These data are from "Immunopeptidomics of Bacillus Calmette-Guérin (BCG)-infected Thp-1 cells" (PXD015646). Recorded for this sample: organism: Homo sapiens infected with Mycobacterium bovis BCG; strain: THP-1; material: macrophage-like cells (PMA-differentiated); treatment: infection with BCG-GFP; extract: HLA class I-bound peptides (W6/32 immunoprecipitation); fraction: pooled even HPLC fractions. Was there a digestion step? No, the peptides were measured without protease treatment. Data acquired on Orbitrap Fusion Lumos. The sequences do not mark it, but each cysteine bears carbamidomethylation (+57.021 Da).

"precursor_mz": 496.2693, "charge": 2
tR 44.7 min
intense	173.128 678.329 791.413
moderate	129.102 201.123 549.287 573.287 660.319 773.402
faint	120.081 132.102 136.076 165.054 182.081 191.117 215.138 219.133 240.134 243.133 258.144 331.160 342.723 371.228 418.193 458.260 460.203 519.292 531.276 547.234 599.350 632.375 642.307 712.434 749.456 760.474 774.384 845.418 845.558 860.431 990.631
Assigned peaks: 132.102 -> y1; 219.133 -> y2; 243.133 -> b2; 371.228 -> b3; 458.260 -> b4; 573.287 -> b5; 660.319 -> b6; 773.402 -> b7; 860.431 -> b8; 201.123 -> y2-H2O; 642.307 -> b6-H2O; 215.138 -> a2
Call: IEKSDSLSL (confidence 0.50); or SIIEKSDSL (confidence 0.40)
Precursor neutral mass: 990.524 Da